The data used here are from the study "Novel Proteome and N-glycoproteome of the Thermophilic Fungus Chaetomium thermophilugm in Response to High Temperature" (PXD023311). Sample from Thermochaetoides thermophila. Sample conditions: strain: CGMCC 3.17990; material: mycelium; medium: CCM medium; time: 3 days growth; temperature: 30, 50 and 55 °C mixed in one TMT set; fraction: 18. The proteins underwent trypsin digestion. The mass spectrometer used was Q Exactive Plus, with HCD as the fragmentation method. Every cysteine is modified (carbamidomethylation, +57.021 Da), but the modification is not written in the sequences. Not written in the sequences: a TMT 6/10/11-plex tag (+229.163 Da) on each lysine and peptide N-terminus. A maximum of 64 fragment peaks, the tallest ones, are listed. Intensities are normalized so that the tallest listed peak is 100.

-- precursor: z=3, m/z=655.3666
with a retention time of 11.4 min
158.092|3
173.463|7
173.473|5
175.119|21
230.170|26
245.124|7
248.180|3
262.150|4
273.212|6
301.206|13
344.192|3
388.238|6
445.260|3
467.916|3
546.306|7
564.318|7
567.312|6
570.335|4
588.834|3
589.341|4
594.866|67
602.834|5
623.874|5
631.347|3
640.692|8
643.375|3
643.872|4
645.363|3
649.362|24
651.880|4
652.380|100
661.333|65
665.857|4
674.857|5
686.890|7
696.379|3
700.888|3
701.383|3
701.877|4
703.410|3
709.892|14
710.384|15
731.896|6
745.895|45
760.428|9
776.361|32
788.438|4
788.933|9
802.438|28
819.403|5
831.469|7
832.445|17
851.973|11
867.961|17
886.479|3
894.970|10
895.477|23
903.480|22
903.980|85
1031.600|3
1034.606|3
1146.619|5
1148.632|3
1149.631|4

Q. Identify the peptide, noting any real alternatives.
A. ASGTN[Deamidated]DKAGSAAIVSR - confident, 99%

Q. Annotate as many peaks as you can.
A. 158.092 y1-NH3, 175.119 y1, 230.170 tag ion, 245.124 y2-NH3, 262.150 y2, 273.212 a1, 301.206 b1, 344.192 y3-NH3, 388.238 b2, 445.260 b3, 546.306 b4, 567.312 b7^2+, 594.866 y10^2+, 602.834 b8^2+, 631.347 b9^2+, 643.375 y11-H2O^2+, 643.872 y11-NH3^2+, 649.362 p-H2O^3+, 652.380 y11^2+, 661.333 b5, 665.857 b10-H2O^2+, 674.857 b10^2+, 700.888 y12-H2O^2+, 701.383 y12-H2O^2+ isotope, 703.410 y7, 709.892 y12^2+, 710.384 b11^2+, 745.895 b12^2+, 760.428 y8, 776.361 b6, 788.933 y14^2+, 802.438 b13^2+, 831.469 y9, 832.445 y15^2+, 851.973 b14^2+, 886.479 b15-H2O^2+

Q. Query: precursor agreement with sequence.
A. Calculated m/z 655.3653 implies an error of +2.0 ppm.

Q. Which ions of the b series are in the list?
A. b1, b2, b3, b4, b5, b6, b7, b8, b9, b10, b11, b12, b13 and b14.

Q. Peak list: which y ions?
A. y1, y2, y7, y8, y9, y10, y11, y12, y14 and y15.